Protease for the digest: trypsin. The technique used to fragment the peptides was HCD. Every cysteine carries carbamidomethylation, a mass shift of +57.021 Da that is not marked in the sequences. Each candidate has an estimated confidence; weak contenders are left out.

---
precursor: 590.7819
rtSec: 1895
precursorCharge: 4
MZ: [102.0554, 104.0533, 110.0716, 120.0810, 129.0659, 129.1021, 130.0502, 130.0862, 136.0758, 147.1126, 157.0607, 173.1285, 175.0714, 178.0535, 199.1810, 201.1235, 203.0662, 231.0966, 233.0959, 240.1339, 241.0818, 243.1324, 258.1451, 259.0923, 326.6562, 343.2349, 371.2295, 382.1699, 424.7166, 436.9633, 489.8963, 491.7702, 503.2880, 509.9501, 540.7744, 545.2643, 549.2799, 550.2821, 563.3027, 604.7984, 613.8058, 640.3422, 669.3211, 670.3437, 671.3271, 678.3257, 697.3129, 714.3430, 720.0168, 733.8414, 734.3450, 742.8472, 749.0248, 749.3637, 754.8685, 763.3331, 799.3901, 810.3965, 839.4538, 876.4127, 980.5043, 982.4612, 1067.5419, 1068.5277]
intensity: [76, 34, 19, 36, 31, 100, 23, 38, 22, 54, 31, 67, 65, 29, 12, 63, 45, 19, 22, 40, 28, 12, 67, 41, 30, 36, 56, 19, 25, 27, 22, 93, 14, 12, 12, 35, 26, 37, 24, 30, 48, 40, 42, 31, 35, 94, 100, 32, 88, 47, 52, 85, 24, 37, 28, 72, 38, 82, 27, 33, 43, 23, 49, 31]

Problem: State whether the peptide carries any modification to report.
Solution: Yes, it bears deamidation on N1.

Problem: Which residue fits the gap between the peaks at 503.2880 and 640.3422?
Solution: The peaks are 137.0542 apart, matching histidine (H) with residue mass 137.0589.

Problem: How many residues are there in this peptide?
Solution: It has 19 residues.

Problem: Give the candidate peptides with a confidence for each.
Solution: N[Deamidated]SFREQLEEEEEAKHNLEK, strong, 85%; else NSFREQ[Deamidated]LEEEEEAKHNLEK, very weak, 15%

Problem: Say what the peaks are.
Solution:
102.0554  Imm-E
110.0716  Imm-H
120.0810  Imm-F
129.1021  y1-H2O
130.0862  y1-NH3
147.1126  y1
175.0714  a2
203.0662  b2
231.0966  int(EE-CO)
241.0818  int(EE-H2O)
243.1324  int(LE)
258.1451  y2-H2O
259.0923  int(EE)
371.2295  y3-H2O
382.1699  b6++
503.2880  y4
540.7744  y9-NH3++
549.2799  y9++
604.7984  y10-H2O++
613.8058  y10++
640.3422  y5
669.3211  y11-H2O++
678.3257  y11++
720.0168  y17+++
733.8414  y12-H2O++
734.3450  y12-NH3++
742.8472  y12++
749.0248  y18+++
749.3637  y18+++ isotope
763.3331  b6
799.3901  y13++
876.4127  b7

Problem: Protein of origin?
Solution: Myosin-9 (MYH9, P35579), residues 1339 to 1357.